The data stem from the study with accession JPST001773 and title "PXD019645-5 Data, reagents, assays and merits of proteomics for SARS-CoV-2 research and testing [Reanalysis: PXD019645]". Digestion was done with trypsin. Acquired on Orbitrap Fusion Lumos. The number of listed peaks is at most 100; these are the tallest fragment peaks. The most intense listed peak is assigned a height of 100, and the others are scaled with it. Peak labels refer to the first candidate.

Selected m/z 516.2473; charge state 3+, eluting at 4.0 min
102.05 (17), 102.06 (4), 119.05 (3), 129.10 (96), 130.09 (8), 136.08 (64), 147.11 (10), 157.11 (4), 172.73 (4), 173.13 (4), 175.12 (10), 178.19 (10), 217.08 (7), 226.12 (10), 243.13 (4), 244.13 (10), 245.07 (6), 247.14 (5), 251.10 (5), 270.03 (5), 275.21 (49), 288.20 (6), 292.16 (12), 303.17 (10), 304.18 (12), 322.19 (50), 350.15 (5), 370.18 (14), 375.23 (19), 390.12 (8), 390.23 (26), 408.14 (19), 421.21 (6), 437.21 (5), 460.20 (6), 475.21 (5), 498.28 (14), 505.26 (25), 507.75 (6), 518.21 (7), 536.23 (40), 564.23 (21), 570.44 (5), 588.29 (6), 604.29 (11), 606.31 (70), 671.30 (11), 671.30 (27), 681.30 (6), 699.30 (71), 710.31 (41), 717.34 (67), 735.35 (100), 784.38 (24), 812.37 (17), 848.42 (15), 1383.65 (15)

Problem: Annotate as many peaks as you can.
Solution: 102.05 immonium E, 129.10 y1-H2O, 130.09 y1-NH3, 136.08 immonium Y, 147.11 y1, 217.08 internal-TD, 243.13 internal-IE, 244.13 y4-H2O++, 245.07 internal-ED, 275.21 y2, 292.16 b2, 350.15 b5++, 390.12 internal-EDY-H2O, 390.23 y3, 408.14 internal-EDY, 421.21 b3, 460.20 internal-TDDK, 505.26 y4, 536.23 b4, 588.29 y5-H2O, 606.31 y5, 671.30 a5, 699.30 b5, 717.34 y6-H2O, 735.35 y6, 812.37 b6, 1383.65 y11

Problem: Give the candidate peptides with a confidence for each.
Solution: YKEDYIETDDKK
ID confidence: 99%

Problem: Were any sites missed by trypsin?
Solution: 2, C-terminal to K2 and K11.

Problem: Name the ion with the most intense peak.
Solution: You are looking at y6 at m/z 735.35, which corresponds to the last 6 residues (ETDDKK), charge 1+.